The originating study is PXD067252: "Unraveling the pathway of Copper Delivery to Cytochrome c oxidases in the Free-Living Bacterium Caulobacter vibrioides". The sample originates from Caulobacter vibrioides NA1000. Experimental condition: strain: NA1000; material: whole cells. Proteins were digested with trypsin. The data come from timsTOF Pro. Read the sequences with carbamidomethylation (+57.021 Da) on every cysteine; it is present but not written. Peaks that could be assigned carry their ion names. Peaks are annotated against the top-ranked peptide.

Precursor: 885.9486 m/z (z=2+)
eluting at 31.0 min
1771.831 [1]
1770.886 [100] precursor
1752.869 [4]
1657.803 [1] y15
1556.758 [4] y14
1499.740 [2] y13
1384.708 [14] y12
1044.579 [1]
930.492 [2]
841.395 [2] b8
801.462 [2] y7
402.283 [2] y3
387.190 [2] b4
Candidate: LTGDPDEIEANVDKVR
Estimated confidence: 90%
Monoisotopic mass: 1769.8796 Da | Error: +1.7 ppm | Explained intensity: 94% | From protein: Alkylphosphonate utilization operon protein PhnA (CCNA_03100, A0A0H3CBE6) | Location: 46-61 | Organism: Caulobacter vibrioides